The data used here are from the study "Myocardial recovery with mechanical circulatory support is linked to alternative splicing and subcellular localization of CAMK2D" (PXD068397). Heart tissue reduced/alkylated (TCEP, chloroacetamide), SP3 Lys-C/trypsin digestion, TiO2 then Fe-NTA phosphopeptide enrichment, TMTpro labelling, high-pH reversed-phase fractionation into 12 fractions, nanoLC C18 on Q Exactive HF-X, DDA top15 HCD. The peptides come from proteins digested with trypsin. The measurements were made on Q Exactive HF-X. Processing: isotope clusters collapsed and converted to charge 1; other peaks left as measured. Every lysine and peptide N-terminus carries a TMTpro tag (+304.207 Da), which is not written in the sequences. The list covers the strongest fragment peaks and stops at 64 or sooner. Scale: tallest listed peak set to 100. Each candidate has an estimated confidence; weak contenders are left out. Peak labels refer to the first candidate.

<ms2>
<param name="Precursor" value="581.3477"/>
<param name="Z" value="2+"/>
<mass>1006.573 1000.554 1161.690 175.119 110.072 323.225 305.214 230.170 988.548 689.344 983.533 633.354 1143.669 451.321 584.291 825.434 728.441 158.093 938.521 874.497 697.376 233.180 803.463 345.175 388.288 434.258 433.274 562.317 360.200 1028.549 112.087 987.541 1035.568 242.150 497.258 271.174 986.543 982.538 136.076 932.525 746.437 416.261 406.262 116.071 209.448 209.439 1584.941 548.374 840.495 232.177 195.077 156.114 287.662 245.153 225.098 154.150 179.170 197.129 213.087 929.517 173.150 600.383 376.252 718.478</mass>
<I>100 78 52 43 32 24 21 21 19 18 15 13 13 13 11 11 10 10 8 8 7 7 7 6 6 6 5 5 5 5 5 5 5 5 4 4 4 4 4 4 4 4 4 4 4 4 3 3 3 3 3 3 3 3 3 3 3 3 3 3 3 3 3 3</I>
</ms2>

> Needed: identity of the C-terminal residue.
Arginine, R.

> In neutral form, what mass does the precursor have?
1160.681 Da, where the mass equals 2 times (m/z − 1.00728).

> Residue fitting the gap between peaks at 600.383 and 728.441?
Taking the difference yields 128.058, in agreement with glutamine (Q), residue mass 128.059.

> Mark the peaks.
imm. R-NH3 at 112.087, y1-NH3 at 158.093, y1 at 175.119, y2-NH3 at 271.174, whole tag at 305.214, a1 at 406.262, y4 at 416.261, b1 at 434.258, b2 at 562.317, y6 at 600.383, b3 at 633.354, y7 at 728.441, b4 at 746.437, b5 at 803.463, b6 at 874.497, prec at 1161.690

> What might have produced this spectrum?
EQAIGAIR
Est. probability: 99%

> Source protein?
UPF0488 protein C8orf33 (C8orf33, Q9H7E9), residues 136 to 143.

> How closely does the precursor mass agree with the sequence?
The deviation from the calculated m/z of 581.3492 is -2.5 ppm.